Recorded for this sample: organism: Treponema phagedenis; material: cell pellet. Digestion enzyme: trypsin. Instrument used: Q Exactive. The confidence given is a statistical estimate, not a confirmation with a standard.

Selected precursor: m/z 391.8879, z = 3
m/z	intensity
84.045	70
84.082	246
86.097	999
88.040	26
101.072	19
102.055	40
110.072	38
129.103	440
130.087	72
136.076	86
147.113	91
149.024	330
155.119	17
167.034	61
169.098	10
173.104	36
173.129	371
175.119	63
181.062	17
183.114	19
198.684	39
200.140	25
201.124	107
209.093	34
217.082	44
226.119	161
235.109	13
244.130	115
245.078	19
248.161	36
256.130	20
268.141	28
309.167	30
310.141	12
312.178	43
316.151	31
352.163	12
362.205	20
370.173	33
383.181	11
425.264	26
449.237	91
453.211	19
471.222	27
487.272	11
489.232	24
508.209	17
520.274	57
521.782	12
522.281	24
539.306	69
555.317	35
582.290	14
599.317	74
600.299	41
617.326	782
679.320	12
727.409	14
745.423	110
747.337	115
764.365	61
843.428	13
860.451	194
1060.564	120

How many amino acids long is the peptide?
Number of residues: 11.

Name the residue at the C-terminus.
K, lysine.

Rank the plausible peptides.
ISLDKPASNTK (prob. 99%)

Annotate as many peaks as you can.
y1 +K at 147.113, y2 +T at 248.161, y3 +N at 362.205, y4 +S at 449.237, y5 +A at 520.274, y6 +P at 617.326, y6^2+ at 309.167, y7 +K at 745.423, y8 +D at 860.451, y9^2+ +L at 487.272, y10 +S at 1060.564, b2 +IS at 201.124, y1-18 at 129.103, y1-17 at 130.087, y6-18 at 599.317, y6-17 at 600.299, y7-18 at 727.409, y8-17 at 843.428, y10-18^2+ at 521.782, b2-18 at 183.114, a2 at 173.129, int(PA) at 169.098, int(DK) at 244.130, int(PAS) at 256.130, int(SLD) at 316.151, int(PASN) at 370.173, int(PASNT) at 471.222, K-17 immonium at 84.082, L/I immonium at 86.097, D immonium at 88.040

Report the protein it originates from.
Spermidine/putrescine import ATP-binding protein PotA (potA, A0AAF1DBD2, Treponema phagedenis), residues 295 to 305.

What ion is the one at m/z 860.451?
The peak at m/z 860.451 is y8: the last 8 residues (DKPASNTK), charge 1+.

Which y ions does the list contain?
y1, y2, y3, y4, y5, y6, y7, y8, y9 and y10.

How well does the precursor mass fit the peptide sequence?
The calculated m/z comes out at 391.8873, for an error of +1.5 ppm.